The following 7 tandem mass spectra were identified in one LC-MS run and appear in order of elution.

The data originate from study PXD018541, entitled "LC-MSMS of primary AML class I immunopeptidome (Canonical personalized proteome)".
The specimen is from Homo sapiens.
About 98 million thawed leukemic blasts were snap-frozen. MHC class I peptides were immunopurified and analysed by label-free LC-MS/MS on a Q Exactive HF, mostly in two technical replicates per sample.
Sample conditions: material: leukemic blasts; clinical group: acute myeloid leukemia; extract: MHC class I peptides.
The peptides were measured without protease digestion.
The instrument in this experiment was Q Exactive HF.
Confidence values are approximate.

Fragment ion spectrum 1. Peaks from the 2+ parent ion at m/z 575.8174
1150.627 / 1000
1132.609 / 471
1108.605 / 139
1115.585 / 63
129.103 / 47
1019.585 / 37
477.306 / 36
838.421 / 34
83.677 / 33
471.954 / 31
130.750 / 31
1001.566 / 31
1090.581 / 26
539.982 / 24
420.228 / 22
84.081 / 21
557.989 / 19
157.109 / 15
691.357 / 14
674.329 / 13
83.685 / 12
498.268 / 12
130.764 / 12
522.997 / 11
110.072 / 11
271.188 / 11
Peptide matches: {"RRFDRKAAM": "90%"}
Chemical formula: C48H83N19O12S
Share of listed intensity explained: 52%
Bond coverage: 4 of 8
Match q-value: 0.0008
Fragment annotation:
1150.627 / 1000 <parent>
1132.609 / 471 <?>
1108.605 / 139 <?>
1115.585 / 63 <?>
129.103 / 47 <?>
1019.585 / 37 <?>
477.306 / 36 <?>
838.421 / 34 <y7>
83.677 / 33 <?>
471.954 / 31 <?>
130.750 / 31 <?>
1001.566 / 31 <b8>
1090.581 / 26 <?>
539.982 / 24 <?>
420.228 / 22 <y4>
84.081 / 21 <imm K-NH3>
557.989 / 19 <?>
157.109 / 15 <?>
691.357 / 14 <y6>
674.329 / 13 <y6-NH3>
83.685 / 12 <?>
498.268 / 12 <?>
130.764 / 12 <?>
522.997 / 11 <?>
110.072 / 11 <?>
271.188 / 11 <?>

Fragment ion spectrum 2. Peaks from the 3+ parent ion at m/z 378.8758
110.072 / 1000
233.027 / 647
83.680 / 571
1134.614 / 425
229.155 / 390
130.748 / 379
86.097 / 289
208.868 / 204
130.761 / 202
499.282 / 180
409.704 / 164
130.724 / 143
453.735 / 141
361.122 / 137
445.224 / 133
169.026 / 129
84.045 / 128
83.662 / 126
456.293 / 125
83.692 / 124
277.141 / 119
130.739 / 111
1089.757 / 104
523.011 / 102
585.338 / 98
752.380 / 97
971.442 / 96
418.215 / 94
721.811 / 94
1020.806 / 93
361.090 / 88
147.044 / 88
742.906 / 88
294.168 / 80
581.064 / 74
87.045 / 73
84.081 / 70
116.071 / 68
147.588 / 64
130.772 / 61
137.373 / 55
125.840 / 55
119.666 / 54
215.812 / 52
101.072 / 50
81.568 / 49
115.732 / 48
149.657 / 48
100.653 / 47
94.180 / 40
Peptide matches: {"HRQQERAPL": "99%"}
Chemical formula: C47H79N19O14
Share of listed intensity explained: 44%
Bond coverage: 6 of 8
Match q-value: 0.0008
Fragment annotation:
110.072 / 1000 <imm H>
233.027 / 647 <?>
83.680 / 571 <?>
1134.614 / 425 <parent>
229.155 / 390 <y2>
130.748 / 379 <?>
86.097 / 289 <imm L/I>
208.868 / 204 <?>
130.761 / 202 <?>
499.282 / 180 <y8++>
409.704 / 164 <b6-NH3++>
130.724 / 143 <?>
453.735 / 141 <b7++>
361.122 / 137 <?>
445.224 / 133 <b7-NH3++>
169.026 / 129 <?>
84.045 / 128 <imm E-H2O>
83.662 / 126 <?>
456.293 / 125 <y4>
83.692 / 124 <?>
277.141 / 119 <b2-NH3>
130.739 / 111 <?>
1089.757 / 104 <?>
523.011 / 102 <?>
585.338 / 98 <y5>
752.380 / 97 <?>
971.442 / 96 <?>
418.215 / 94 <b6++>
721.811 / 94 <?>
1020.806 / 93 <?>
361.090 / 88 <?>
147.044 / 88 <?>
742.906 / 88 <?>
294.168 / 80 <b2>
581.064 / 74 <?>
87.045 / 73 <?>
84.081 / 70 <?>
116.071 / 68 <?>
147.588 / 64 <b2++>
130.772 / 61 <?>
137.373 / 55 <?>
125.840 / 55 <?>
119.666 / 54 <?>
215.812 / 52 <?>
101.072 / 50 <imm Q>
81.568 / 49 <?>
115.732 / 48 <?>
149.657 / 48 <?>
100.653 / 47 <?>
94.180 / 40 <?>

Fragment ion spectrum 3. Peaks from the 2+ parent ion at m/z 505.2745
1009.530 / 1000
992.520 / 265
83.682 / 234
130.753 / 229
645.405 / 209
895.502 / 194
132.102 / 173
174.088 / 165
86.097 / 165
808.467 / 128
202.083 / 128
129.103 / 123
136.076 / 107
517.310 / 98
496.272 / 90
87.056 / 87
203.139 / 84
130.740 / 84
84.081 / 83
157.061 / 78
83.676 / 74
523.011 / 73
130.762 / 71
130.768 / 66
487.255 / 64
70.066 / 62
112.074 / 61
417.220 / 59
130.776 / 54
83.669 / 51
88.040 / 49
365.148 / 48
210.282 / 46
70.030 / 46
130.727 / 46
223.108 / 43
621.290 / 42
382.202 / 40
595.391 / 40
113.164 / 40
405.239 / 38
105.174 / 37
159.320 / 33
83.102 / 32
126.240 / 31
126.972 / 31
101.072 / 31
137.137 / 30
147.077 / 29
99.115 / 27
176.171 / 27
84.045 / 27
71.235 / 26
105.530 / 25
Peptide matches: {"NSYKRSAAL": "99%"}
Chemical formula: C43H72N14O14
Share of listed intensity explained: 34%
Bond coverage: 6 of 8
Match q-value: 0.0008
Fragment annotation:
1009.530 / 1000 <?>
992.520 / 265 <?>
83.682 / 234 <?>
130.753 / 229 <?>
645.405 / 209 <y6>
895.502 / 194 <y8>
132.102 / 173 <y1>
174.088 / 165 <a2>
86.097 / 165 <imm L/I>
808.467 / 128 <y7>
202.083 / 128 <b2>
129.103 / 123 <?>
136.076 / 107 <imm Y>
517.310 / 98 <y5>
496.272 / 90 <parent-H2O++>
87.056 / 87 <a1>
203.139 / 84 <y2>
130.740 / 84 <?>
84.081 / 83 <imm K-NH3>
157.061 / 78 <?>
83.676 / 74 <?>
523.011 / 73 <?>
130.762 / 71 <?>
130.768 / 66 <?>
487.255 / 64 <?>
70.066 / 62 <?>
112.074 / 61 <?>
417.220 / 59 <?>
130.776 / 54 <?>
83.669 / 51 <?>
88.040 / 49 <?>
365.148 / 48 <b3>
210.282 / 46 <?>
70.030 / 46 <?>
130.727 / 46 <?>
223.108 / 43 <?>
621.290 / 42 <?>
382.202 / 40 <?>
595.391 / 40 <?>
113.164 / 40 <?>
405.239 / 38 <?>
105.174 / 37 <?>
159.320 / 33 <?>
83.102 / 32 <?>
126.240 / 31 <?>
126.972 / 31 <?>
101.072 / 31 <?>
137.137 / 30 <?>
147.077 / 29 <?>
99.115 / 27 <?>
176.171 / 27 <?>
84.045 / 27 <?>
71.235 / 26 <?>
105.530 / 25 <?>

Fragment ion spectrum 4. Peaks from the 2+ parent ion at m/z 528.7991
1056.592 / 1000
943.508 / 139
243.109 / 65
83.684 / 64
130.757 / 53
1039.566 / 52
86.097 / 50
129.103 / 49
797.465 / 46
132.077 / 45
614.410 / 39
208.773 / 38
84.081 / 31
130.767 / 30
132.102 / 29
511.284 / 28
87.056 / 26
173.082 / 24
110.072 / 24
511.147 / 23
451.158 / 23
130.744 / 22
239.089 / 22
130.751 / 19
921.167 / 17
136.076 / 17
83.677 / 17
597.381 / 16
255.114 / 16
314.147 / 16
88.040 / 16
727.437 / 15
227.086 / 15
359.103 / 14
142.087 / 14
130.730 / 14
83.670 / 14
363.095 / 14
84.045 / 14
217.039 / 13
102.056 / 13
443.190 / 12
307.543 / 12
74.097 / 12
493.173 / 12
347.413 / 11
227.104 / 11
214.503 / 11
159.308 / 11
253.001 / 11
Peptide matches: {"NQAERRAVL": "90%"}
Chemical formula: C43H77N17O14
Share of listed intensity explained: 58%
Bond coverage: 4 of 8
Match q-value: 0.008
Fragment annotation:
1056.592 / 1000 <parent>
943.508 / 139 <?>
243.109 / 65 <b2>
83.684 / 64 <?>
130.757 / 53 <?>
1039.566 / 52 <?>
86.097 / 50 <imm L/I>
129.103 / 49 <?>
797.465 / 46 <y7-NH3>
132.077 / 45 <?>
614.410 / 39 <y5>
208.773 / 38 <?>
84.081 / 31 <?>
130.767 / 30 <?>
132.102 / 29 <y1>
511.284 / 28 <?>
87.056 / 26 <a1>
173.082 / 24 <?>
110.072 / 24 <?>
511.147 / 23 <?>
451.158 / 23 <?>
130.744 / 22 <?>
239.089 / 22 <?>
130.751 / 19 <?>
921.167 / 17 <?>
136.076 / 17 <?>
83.677 / 17 <?>
597.381 / 16 <y5-NH3>
255.114 / 16 <?>
314.147 / 16 <b3>
88.040 / 16 <?>
727.437 / 15 <?>
227.086 / 15 <?>
359.103 / 14 <?>
142.087 / 14 <?>
130.730 / 14 <?>
83.670 / 14 <?>
363.095 / 14 <?>
84.045 / 14 <imm E-H2O>
217.039 / 13 <?>
102.056 / 13 <imm E>
443.190 / 12 <b4>
307.543 / 12 <?>
74.097 / 12 <?>
493.173 / 12 <?>
347.413 / 11 <?>
227.104 / 11 <?>
214.503 / 11 <?>
159.308 / 11 <?>
253.001 / 11 <?>

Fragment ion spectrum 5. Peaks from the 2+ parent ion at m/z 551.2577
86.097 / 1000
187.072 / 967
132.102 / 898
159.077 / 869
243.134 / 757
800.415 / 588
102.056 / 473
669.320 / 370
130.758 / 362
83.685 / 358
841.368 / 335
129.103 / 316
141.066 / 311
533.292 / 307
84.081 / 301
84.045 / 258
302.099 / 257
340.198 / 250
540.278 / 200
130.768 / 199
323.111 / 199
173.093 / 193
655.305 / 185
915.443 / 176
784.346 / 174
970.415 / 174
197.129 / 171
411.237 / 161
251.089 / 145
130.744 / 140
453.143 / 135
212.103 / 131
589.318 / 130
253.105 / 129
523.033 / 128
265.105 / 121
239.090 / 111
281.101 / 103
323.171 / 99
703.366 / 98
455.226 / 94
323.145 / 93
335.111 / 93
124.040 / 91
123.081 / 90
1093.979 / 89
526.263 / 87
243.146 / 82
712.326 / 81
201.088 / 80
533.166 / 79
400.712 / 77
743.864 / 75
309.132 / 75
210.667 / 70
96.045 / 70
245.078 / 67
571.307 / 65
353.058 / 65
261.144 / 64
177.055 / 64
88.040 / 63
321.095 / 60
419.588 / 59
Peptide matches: {"GEDPNKAEEL": "99%"}
Chemical formula: C45H72N12O20
Share of listed intensity explained: 66%
Bond coverage: 7 of 9
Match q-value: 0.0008
Fragment annotation:
86.097 / 1000 <imm L/I>
187.072 / 967 <b2>
132.102 / 898 <y1>
159.077 / 869 <a2>
243.134 / 757 <y2-H2O>
800.415 / 588 <y7>
102.056 / 473 <imm E>
669.320 / 370 <PNKAEE internal>
130.758 / 362 <?>
83.685 / 358 <?>
841.368 / 335 <b8>
129.103 / 316 <?>
141.066 / 311 <?>
533.292 / 307 <?>
84.081 / 301 <imm K-NH3>
84.045 / 258 <imm E-H2O>
302.099 / 257 <b3>
340.198 / 250 <PNK internal>
540.278 / 200 <PNKAE internal>
130.768 / 199 <?>
323.111 / 199 <?>
173.093 / 193 <AE-CO internal>
655.305 / 185 <?>
915.443 / 176 <y8>
784.346 / 174 <?>
970.415 / 174 <b9>
197.129 / 171 <?>
411.237 / 161 <PNKA internal>
251.089 / 145 <?>
130.744 / 140 <?>
453.143 / 135 <?>
212.103 / 131 <PN internal>
589.318 / 130 <y5>
253.105 / 129 <?>
523.033 / 128 <?>
265.105 / 121 <?>
239.090 / 111 <?>
281.101 / 103 <?>
323.171 / 99 <?>
703.366 / 98 <y6>
455.226 / 94 <DPNK internal>
323.145 / 93 <?>
335.111 / 93 <?>
124.040 / 91 <?>
123.081 / 90 <?>
1093.979 / 89 <?>
526.263 / 87 <?>
243.146 / 82 <NK internal>
712.326 / 81 <b7>
201.088 / 80 <AE internal>
533.166 / 79 <?>
400.712 / 77 <y7++>
743.864 / 75 <?>
309.132 / 75 <?>
210.667 / 70 <?>
96.045 / 70 <?>
245.078 / 67 <ED internal>
571.307 / 65 <y5-H2O>
353.058 / 65 <?>
261.144 / 64 <y2>
177.055 / 64 <?>
88.040 / 63 <imm D>
321.095 / 60 <?>
419.588 / 59 <?>

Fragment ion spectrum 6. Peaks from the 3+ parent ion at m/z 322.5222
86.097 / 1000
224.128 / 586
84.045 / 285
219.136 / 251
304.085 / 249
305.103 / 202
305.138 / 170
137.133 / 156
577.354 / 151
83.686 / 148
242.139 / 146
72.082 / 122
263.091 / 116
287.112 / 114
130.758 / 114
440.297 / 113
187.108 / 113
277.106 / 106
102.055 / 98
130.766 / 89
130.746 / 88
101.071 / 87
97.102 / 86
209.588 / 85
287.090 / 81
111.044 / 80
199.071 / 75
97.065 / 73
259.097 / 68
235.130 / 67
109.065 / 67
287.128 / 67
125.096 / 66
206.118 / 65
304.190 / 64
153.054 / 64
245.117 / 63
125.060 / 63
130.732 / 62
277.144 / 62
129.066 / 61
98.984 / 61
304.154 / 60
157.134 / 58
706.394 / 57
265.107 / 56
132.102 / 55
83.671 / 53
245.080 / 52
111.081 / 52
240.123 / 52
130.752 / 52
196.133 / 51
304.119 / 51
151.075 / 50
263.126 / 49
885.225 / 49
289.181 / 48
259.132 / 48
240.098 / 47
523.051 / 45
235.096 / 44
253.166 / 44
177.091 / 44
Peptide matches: {"LRAVHEQL": "95%"}
Chemical formula: C42H72N14O12
Share of listed intensity explained: 29%
Bond coverage: 4 of 7
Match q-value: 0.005
Fragment annotation:
86.097 / 1000 <imm L/I>
224.128 / 586 <?>
84.045 / 285 <imm E-H2O>
219.136 / 251 <?>
304.085 / 249 <?>
305.103 / 202 <?>
305.138 / 170 <?>
137.133 / 156 <?>
577.354 / 151 <b5>
83.686 / 148 <?>
242.139 / 146 <?>
72.082 / 122 <imm V>
263.091 / 116 <?>
287.112 / 114 <?>
130.758 / 114 <?>
440.297 / 113 <b4>
187.108 / 113 <?>
277.106 / 106 <?>
102.055 / 98 <imm E>
130.766 / 89 <?>
130.746 / 88 <?>
101.071 / 87 <imm Q>
97.102 / 86 <?>
209.588 / 85 <?>
287.090 / 81 <?>
111.044 / 80 <?>
199.071 / 75 <?>
97.065 / 73 <?>
259.097 / 68 <?>
235.130 / 67 <?>
109.065 / 67 <?>
287.128 / 67 <?>
125.096 / 66 <?>
206.118 / 65 <?>
304.190 / 64 <?>
153.054 / 64 <?>
245.117 / 63 <?>
125.060 / 63 <?>
130.732 / 62 <?>
277.144 / 62 <?>
129.066 / 61 <?>
98.984 / 61 <?>
304.154 / 60 <?>
157.134 / 58 <?>
706.394 / 57 <b6>
265.107 / 56 <?>
132.102 / 55 <y1>
83.671 / 53 <?>
245.080 / 52 <?>
111.081 / 52 <?>
240.123 / 52 <?>
130.752 / 52 <?>
196.133 / 51 <?>
304.119 / 51 <?>
151.075 / 50 <?>
263.126 / 49 <?>
885.225 / 49 <?>
289.181 / 48 <b5++>
259.132 / 48 <?>
240.098 / 47 <?>
523.051 / 45 <?>
235.096 / 44 <?>
253.166 / 44 <b2-NH3>
177.091 / 44 <?>

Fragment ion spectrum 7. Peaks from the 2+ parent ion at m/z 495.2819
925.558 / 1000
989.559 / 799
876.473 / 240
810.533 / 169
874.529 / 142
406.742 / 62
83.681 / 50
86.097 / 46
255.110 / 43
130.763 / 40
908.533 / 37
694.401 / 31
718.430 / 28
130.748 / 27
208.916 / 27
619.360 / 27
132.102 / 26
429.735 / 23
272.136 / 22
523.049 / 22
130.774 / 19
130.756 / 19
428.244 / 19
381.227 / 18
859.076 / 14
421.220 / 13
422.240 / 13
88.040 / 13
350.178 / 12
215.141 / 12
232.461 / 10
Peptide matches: {"DRVLRAM[Oxidation]L": "90%"}
Chemical formula: C41H76N14O12S
Share of listed intensity explained: 47%
Bond coverage: 5 of 7
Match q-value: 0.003
Fragment annotation:
925.558 / 1000 <?>
989.559 / 799 <parent>
876.473 / 240 <?>
810.533 / 169 <y7-CH4SO>
874.529 / 142 <y7>
406.742 / 62 <?>
83.681 / 50 <?>
86.097 / 46 <imm L/I>
255.110 / 43 <b2-NH3>
130.763 / 40 <?>
908.533 / 37 <?>
694.401 / 31 <b6-NH3>
718.430 / 28 <y6>
130.748 / 27 <?>
208.916 / 27 <?>
619.360 / 27 <y5>
132.102 / 26 <y1>
429.735 / 23 <b7++>
272.136 / 22 <b2>
523.049 / 22 <?>
130.774 / 19 <?>
130.756 / 19 <?>
428.244 / 19 <?>
381.227 / 18 <?>
859.076 / 14 <?>
421.220 / 13 <b7-NH3++>
422.240 / 13 <?>
88.040 / 13 <a1>
350.178 / 12 <y3>
215.141 / 12 <y2-CH4SO>
232.461 / 10 <?>